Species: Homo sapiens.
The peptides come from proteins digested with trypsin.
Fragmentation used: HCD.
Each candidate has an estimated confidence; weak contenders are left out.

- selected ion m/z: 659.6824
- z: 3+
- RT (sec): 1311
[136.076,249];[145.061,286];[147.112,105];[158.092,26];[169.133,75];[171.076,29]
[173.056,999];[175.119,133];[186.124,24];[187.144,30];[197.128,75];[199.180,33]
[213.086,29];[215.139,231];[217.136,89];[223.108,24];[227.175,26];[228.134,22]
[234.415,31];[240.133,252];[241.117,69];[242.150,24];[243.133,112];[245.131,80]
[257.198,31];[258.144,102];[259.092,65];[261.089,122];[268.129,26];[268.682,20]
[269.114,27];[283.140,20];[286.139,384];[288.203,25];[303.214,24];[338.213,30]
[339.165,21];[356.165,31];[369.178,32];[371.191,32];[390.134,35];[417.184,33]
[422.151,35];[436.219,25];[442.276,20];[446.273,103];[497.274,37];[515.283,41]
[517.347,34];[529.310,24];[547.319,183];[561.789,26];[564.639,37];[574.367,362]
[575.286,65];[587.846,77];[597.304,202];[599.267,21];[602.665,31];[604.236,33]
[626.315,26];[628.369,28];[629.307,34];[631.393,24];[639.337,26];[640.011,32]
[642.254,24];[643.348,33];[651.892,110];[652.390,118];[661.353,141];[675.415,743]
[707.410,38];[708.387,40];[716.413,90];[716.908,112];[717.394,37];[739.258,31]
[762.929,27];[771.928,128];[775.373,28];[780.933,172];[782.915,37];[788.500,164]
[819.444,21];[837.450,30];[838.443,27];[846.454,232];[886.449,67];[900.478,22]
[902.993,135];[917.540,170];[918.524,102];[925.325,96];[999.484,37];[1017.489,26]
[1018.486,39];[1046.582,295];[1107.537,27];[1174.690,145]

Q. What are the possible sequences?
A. (carb)-ELMEEKKEEITGTLRK
Reliability: very strong

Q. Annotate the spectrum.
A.
- 145.061: a1
- 147.112: y1
- 173.056: b1
- 187.144: int IT-28
- 197.128: int IT-18
- 215.139: int IT
- 217.136: int LM-28
- 243.133: int EI
- 245.131: int LM
- 257.198: int KK
- 258.144: a2
- 259.092: int EE
- 261.089: int ME
- 268.129: b2-18
- 286.139: b2
- 303.214: y2
- 338.213: y6^2
- 390.134: int MEE
- 417.184: b3
- 515.283: y9-17^2
- 517.347: y4
- 564.639: y14^3
- 574.367: y5
- 587.846: y10^2
- 651.892: y11^2
- 652.390: y11^2 13C
- 675.415: y6
- 707.410: y12-18^2
- 716.413: y12^2
- 771.928: y13-18^2
- 780.933: y13^2
- 788.500: y7
- 837.450: y14-18^2
- 846.454: y14^2
- 902.993: y15^2
- 917.540: y8
- 1046.582: y9
- 1174.690: y10